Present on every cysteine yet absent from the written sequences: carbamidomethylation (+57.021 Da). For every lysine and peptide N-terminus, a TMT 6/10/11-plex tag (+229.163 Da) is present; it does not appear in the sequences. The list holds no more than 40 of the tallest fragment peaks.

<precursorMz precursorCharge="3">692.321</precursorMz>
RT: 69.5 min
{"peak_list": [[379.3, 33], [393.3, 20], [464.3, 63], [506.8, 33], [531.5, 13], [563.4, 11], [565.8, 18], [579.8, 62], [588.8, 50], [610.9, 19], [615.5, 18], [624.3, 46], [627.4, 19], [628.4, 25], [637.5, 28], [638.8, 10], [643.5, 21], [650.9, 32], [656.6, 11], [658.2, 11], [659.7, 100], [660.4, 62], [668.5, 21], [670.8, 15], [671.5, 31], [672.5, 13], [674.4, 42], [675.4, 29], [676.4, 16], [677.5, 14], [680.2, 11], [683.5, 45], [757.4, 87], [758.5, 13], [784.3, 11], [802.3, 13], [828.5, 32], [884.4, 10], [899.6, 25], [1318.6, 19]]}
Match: TS[Phospho]CGSPNYAAPEVISGR - 50% / TSCGS[Phospho]PNYAAPEVISGR - 25% / T[Phospho]SCGSPNYAAPEVISGR - 15%
Localization is not certain.
Ions assigned under the best match: 379.3 (y7(2+)), 531.5 (y5), 588.8 (y11(2+) or b8(2+)), 610.9 (b10-H3PO4(2+)), 615.5 (b9-H2O(2+)), 624.3 (b9(2+)), 628.4 (y12-H2O(2+)), 637.5 (y12(2+)), 643.5 (y6-NH3), 650.9 (b10-H2O(2+)), 658.2 (b3), 659.7 (parent-H3PO4(3+)), 660.4 (y6), 757.4 (y7), 758.5 (y7 isotope), 784.3 (b5-H2O), 802.3 (b5), 828.5 (y8), 899.6 (y9), 1318.6 (b10)

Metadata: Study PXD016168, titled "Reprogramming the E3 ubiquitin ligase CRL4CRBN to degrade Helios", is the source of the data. The sample was prepared from Homo sapiens. Recorded for this sample: run type: fraction series; strain: Jurkat; material: cells; health: T-cell acute lymphoblastic leukemia cell line; time: 4 hours; tmt channels: vehicle (DMSO) x3, ALV1 1 µM, ALV2 1 µM; fraction: 8. Enzymatic digestion was performed using trypsin. The mass spectrometer used was Orbitrap Fusion Lumos, with CID as the fragmentation method. Fragment tolerance: 0.5 m/z.